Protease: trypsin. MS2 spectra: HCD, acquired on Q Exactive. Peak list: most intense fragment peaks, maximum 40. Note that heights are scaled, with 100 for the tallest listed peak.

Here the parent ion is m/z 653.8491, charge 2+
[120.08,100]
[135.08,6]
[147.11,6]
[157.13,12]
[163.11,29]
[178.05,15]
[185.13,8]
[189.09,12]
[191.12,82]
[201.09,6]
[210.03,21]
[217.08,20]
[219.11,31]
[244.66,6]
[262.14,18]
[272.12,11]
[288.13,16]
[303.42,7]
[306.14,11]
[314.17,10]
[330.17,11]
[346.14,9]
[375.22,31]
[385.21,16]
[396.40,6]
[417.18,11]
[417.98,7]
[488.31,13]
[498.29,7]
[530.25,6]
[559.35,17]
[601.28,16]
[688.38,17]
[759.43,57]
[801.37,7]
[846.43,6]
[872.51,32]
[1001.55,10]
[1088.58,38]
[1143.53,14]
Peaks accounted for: 147.11 y1; 262.14 y2; 375.22 y3; 488.31 y4; 559.35 y5; 688.38 y6; 759.43 y7; 872.51 y8; 1001.55 y9; 1088.58 y10; 219.11 b2; 306.14 b3; 288.13 b3-18; 417.18 b4-18; 801.37 b8-18; 191.12 a2; 157.13 int. LA-28; 185.13 int. LA; 189.09 int. SE-28; 201.09 int. AE; 217.08 int. SE; 272.12 int. AEA; 314.17 int. ELA; 330.17 int. SEL; 385.21 int. LAEA; 120.08 imm F
Candidates, best first:
* AFSELAEAILDK (99%)
Modifications: none
Monoisotopic mass: 1305.6816 Da
Precursor error: +1.5 ppm
Matched intensity: 80%
Bonds covered: 10 of 11
Neutral mass: 1305.684 Da
Order not shown by the fragments: A1-F2